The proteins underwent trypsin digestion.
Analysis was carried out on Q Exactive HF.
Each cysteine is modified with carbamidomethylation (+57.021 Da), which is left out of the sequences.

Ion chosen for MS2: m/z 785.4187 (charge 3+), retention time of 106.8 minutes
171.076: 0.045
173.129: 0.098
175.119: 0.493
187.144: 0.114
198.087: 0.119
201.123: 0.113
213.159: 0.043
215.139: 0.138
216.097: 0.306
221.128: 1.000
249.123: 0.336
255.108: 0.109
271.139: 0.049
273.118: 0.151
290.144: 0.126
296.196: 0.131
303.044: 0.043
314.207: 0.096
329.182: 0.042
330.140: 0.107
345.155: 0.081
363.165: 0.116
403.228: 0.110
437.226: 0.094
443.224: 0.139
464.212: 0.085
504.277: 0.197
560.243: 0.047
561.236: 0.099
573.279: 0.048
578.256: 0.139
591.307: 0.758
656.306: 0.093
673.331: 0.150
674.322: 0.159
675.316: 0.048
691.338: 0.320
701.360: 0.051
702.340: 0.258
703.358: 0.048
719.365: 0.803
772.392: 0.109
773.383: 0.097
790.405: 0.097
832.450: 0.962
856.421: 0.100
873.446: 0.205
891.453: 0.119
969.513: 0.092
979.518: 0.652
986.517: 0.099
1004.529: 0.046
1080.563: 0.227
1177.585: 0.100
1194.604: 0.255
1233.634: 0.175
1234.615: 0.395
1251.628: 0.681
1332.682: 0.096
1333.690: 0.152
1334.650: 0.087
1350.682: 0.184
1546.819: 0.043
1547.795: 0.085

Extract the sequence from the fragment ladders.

The precursor at m/z 785.4187, charge 3+, has a neutral mass of 2353.234 Da.

y ladder, starting at 19.018 for water plus a proton, read from the C-terminus:
y1 175.119: +156.101 = R
y2 290.144: +115.025 = perhaps D
y3 403.228: +113.084 = L/I
y4 504.277: +101.049 = T
y5 591.307: +87.030 = S
y6 719.365: +128.058 = Q
y7 832.450: +113.085 = L/I
y8 979.518: +147.068 = F
y9 1080.563: +101.045 = T
y10 1194.604: +114.041 = N
y11 1251.628: +57.024 = G
Step from the final y ion to the whole peptide (MH+): 1102.61 = a gap (residues unknown)

b series, N-terminal end first, starting from the mass of a proton (1.007):
b2 249.123: +248.116 = a gap, perhaps F + T
b3 363.165: +114.042 = N
b4 464.212: +101.047 = T
b5 578.256: +114.044 = N
b6 691.338: +113.082 = L/I
b7 790.405: +99.067 = V
b8 891.453: +101.048 = T
b9 1004.529: +113.076 = L/I

b 1004.529 plus y 1251.628 differs from the neutral mass plus two protons by 99.09 = V

The steps fix [gap 248.116]NTNLVTLVGNTFLQSTL[gap 115.025]R, where a mass stands for residues that they leave open. I and L are not distinguished.

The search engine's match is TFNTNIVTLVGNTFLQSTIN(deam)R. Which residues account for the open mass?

248.116 = TF (calculated 248.116)
115.025 = N(deam) (calculated 115.027)
Whole peptide: calculated 2353.228 Da, measured 2353.234.

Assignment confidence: firm
Fragment ions:
a_2: 221.128
y_7: 832.450
y_6: 719.365
y_5: 591.307
y_11: 1251.628
y_8: 979.518
y_1: 175.119
b_2: 249.123
b_6: 691.338
NT internal: 216.097
y_6-17: 702.340
y_10: 1194.604
y_9: 1080.563
b_8-18: 873.446
y_4: 504.277
y_12-18 M+1: 1333.690
y_2-17: 273.118
b_6-18: 673.331
b_5: 578.256
NTNI internal: 443.224
TL internal: 215.139
IVT-18 internal: 296.196
y_2: 290.144
b_8: 891.453
NT-18 internal: 198.087
b_3: 363.165
TL-28 internal: 187.144
VT internal: 201.123
y_3: 403.228
b_7-18: 772.392
NTN internal: 330.140
y_10-17: 1177.585
VT-28 internal: 173.129
b_7-17: 773.383
b_7: 790.405
y_12-18: 1332.682
IVT internal: 314.207
b_4: 464.212
y_14-17: 1547.795
b_3-18: 345.155
y_6-18: 701.360
VGN internal: 271.139
b_5-18: 560.243
b_9: 1004.529
y_14-18: 1546.819
IV internal: 213.159
TNI internal: 329.182